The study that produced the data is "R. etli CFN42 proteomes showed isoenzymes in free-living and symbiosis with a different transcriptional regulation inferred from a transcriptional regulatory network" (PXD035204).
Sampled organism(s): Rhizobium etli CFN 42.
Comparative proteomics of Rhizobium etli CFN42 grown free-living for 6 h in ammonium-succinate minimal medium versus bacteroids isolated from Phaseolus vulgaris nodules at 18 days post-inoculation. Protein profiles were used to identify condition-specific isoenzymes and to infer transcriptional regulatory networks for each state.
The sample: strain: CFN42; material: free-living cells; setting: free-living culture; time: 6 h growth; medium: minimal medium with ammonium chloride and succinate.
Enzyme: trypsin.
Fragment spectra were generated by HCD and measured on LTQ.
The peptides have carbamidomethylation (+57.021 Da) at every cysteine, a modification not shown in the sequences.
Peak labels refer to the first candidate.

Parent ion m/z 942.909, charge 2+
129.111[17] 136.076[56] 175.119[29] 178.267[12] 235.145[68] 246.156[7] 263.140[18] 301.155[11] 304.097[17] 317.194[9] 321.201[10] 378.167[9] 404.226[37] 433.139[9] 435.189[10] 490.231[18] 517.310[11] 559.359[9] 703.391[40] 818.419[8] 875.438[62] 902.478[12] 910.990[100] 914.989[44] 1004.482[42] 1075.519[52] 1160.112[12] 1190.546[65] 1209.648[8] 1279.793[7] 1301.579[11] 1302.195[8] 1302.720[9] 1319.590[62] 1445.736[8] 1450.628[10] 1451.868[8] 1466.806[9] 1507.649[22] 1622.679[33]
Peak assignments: [(175.119, "y1"), (246.156, "y2"), (317.194, "y3"), (404.226, "y4"), (517.310, "y5"), (703.391, "y6"), (818.419, "y7"), (875.438, "y8"), (1004.482, "y9"), (1075.519, "y10"), (1190.546, "y11"), (1319.590, "y12"), (1450.628, "y13"), (1507.649, "y14"), (1622.679, "y15"), (263.140, "b2"), (378.167, "b3"), (435.189, "b4"), (1301.579, "y12-H2O"), (235.145, "a2"), (304.097, "internal DGM"), (433.139, "internal DGME"), (136.076, "Y immonium")]
Best match: YVDGMEDAEGDWISAAR, very strong
Elemental formula: C80H117N21O30S | Monoisotopic mass: 1883.7996 Da | From protein: Microcystinase C (RHE_CH04060, Q2K2Y2) | Taxon: Rhizobium etli | Termini: one end was not made by the enzyme